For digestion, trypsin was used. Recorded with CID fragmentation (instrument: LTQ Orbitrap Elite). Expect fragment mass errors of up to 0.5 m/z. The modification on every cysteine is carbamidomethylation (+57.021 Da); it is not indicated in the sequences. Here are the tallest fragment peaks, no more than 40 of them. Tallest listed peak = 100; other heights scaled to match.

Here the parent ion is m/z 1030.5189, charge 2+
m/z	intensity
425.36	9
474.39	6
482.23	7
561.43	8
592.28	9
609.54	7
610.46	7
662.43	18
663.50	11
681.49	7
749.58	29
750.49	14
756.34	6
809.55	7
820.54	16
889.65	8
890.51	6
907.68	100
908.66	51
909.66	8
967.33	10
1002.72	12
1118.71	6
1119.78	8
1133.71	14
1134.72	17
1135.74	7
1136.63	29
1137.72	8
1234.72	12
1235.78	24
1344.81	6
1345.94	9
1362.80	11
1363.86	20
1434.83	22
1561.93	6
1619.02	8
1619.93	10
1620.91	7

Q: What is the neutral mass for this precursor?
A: 2059.023 Da, from (m/z − 1.00728) × 2.

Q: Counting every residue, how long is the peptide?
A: 22 amino acid residues.

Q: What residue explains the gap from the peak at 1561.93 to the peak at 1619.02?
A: For a gap of 57.09, the match is glycine (G), with residue mass 57.02.

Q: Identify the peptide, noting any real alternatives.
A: GAGQGAGQAQTLISASTSLEGR
Match confidence: 99%

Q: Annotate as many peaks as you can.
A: 425.36 b6-NH3; 474.39 y4; 482.23 b7-NH3; 561.43 y5; 662.43 y6; 681.49 b9-NH3; 749.58 y7; 750.49 y7 isotope; 809.55 b10-NH3; 820.54 y8; 907.68 y9; 908.66 y9 isotope; 1133.71 y11; 1136.63 b13-NH3; 1137.72 b13-NH3 isotope; 1234.72 y12; 1344.81 y13-H2O; 1362.80 y13; 1561.93 y15; 1619.02 y16

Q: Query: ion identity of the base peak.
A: Identity of m/z 907.68: y9 - the last 9 residues (SASTSLEGR), charge 1+.

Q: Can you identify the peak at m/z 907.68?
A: The ion y9 gives the peak at m/z 907.68; it corresponds to the last 9 residues (SASTSLEGR), charge 1+.

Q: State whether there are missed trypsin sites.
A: Count: 0.

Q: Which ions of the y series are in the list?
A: y4, y5, y6, y7, y8, y9, y11, y12, y13, y15 and y16.